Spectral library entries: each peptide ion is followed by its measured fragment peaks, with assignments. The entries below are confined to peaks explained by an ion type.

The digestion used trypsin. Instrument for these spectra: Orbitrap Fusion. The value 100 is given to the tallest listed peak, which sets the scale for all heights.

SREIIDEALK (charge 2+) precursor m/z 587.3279
129.102 56 y1-H2O+
130.086 39 y1-NH3+
147.113 85 y1+
227.114 5 b2-NH3+
242.186 5 y2-H2O+
244.139 5 b2+
260.197 34 y2+
331.234 24 y3+
356.154 7 b3-NH3+
422.213 8 b7++
442.263 6 y4-H2O+
457.732 12 b8++
460.277 50 y4+
486.268 8 b4+
571.359 7 a5+
575.298 10 y5+
578.321 13 p-H2O++
599.348 11 b5+
688.393 6 y6+
714.378 86 b6+
801.476 5 y7+
815.427 4 a7+
843.419 64 b7+
886.461 15 a8+
914.456 100 b8+
930.508 9 y8+
999.545 29 a9+
1027.537 78 b9+
Confidence in the match: 0.99

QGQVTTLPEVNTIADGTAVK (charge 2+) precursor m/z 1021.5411
186.087 5 b2+
297.120 11 b3-NH3+
314.145 16 b3+
396.184 8 b4-NH3+
413.216 8 b4+
475.288 7 y5+
597.306 6 b6-H2O+
615.314 4 b6+
661.355 8 y7+
710.386 12 b7-H2O+
728.393 12 b7+
989.532 7 y10+
1012.532 14 p-H2O++
1013.029 20 p-NH3++
1217.642 5 y12+
1297.683 4 y13-NH3+
1314.691 100 y13+
1427.779 14 y14+
1528.819 11 y15+
1629.865 11 y16+
Confidence in the match: 0.99

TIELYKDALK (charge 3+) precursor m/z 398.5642
129.102 26 y1-H2O+
130.086 17 y1-NH3+
136.075 15 Y immonium
147.113 24 y1+
187.144 100 a2+
197.128 10 b2-H2O+
215.139 42 b2+
225.123 3 int. IE-H2O
243.134 17 int. IE
244.131 3 int. KD
260.197 5 y2+
292.165 5 int. YK
300.155 3 int. DAL
315.167 2 int. KDA
331.234 11 y3+
344.181 3 b3+
356.219 2 int. IEL
369.214 9 y6++
407.194 2 int. YKD
425.755 10 y7++
428.251 7 y4-H2O+
446.261 18 y4+
478.230 4 int. YKDA
481.271 50 y8-H2O++
490.277 17 y8++
520.279 2 int. LYKD
546.819 12 y9++
556.346 2 y5-H2O+
574.356 18 y5+
719.407 2 y6-H2O+
737.418 33 y6+
850.501 14 y7+
979.543 5 y8+
Confidence in the match: 0.99

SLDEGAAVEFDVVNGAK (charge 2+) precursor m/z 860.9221
147.113 4 y1+
173.128 30 a2+
201.123 18 b2+
229.118 5 int. LD
245.077 18 int. DE
258.109 4 int. EGA
275.171 8 y3+
298.140 5 b3-H2O+
302.099 20 int. DEG
316.151 29 b3+
329.146 4 int. EGAA
373.135 10 int. DEGA
389.215 23 y4+
427.181 6 b4-H2O+
428.213 4 int. DVVN
445.195 8 b4+
484.205 14 b5-H2O+
488.284 16 y5+
491.215 4 int. VEFD
502.214 5 b5+
545.261 5 a6+
555.242 26 b6-H2O+
573.253 12 b6+
587.352 12 y6+
616.295 5 a7+
626.279 26 b7-H2O+
644.291 21 b7+
702.379 16 y7+
725.347 7 b8-H2O+
743.356 10 b8+
832.417 3 y8-NH3+
849.448 38 y8+
960.474 8 y9-H2O+
961.465 10 y9-NH3+
978.489 100 y9+
1077.558 81 y10+
1131.569 5 y11-NH3+
1148.594 73 y11+
1219.630 16 y12+
1220.630 17 y12+ isotope
1276.654 34 y13+
1405.699 7 y14+
1520.734 6 y15+
Confidence in the match: 0.99